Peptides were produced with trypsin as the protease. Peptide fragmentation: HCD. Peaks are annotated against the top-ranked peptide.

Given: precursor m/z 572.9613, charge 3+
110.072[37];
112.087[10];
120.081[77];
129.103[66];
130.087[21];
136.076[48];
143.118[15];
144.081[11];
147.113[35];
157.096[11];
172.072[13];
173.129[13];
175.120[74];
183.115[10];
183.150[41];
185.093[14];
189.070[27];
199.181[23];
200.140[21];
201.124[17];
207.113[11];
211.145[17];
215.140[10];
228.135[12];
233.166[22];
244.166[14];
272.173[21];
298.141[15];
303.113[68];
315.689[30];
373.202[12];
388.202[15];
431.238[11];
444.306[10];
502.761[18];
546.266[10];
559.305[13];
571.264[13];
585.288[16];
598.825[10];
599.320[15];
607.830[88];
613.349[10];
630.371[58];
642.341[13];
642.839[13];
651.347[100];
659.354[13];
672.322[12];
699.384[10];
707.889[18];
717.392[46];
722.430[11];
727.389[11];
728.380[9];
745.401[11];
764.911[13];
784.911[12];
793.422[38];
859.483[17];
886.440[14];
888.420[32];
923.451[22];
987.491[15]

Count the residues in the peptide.
The peptide is 16 residues long.

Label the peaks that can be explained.
175.120 is y1 +R; 444.306 is y3 +IR; 630.371 is y5 +GE; 315.689 is y5²⁺; 745.401 is y6 +N(deam); 373.202 is y6²⁺; 502.761 is y9²⁺ +TGT; 559.305 is y10²⁺ +L; 607.830 is y11²⁺ +P; 651.347 is y12²⁺ +S; 707.889 is y13²⁺ +I; 764.911 is y14²⁺ +N; 793.422 is y15²⁺ +G; 189.070 is b2 +MG; 303.113 is b3 +N; 613.349 is y5-NH3; 727.389 is y6-H2O; 886.440 is y8-NH3; 987.491 is y9-NH3; 598.825 is y11-H2O²⁺; 599.320 is y11-NH3²⁺; 642.341 is y12-H2O²⁺; 642.839 is y12-NH3²⁺; 784.911 is y15-NH3²⁺; 157.096 is SP-CO internal; 172.072 is GN internal; 173.129 is IS-CO internal; 183.115 is IS-H2O internal; 183.150 is PL-CO internal; 185.093 is SP internal; 200.140 is NI-CO internal; 201.124 is IS internal; 211.145 is PL internal; 215.140 is LT internal; 228.135 is NI internal; 585.288 is PLTGTN(deam) internal; 112.087 is imm(R-NH3)

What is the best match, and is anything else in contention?
- MGNISPLTGTN(deam)GEIRR 0.85
- MGNLSPLTGTN(deam)GEIRR 0.15
The I/L forms fit the peaks equally well.

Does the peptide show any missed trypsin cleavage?
n = 1; after R15.

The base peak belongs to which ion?
The peak at m/z 651.347 is y12²⁺: the last 12 residues (SPLTGTNGEIRR), charge 2+.

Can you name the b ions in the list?
b2 and b3.

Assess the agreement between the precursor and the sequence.
Referenced to the computed m/z of 572.9614, the error is -0.2 ppm.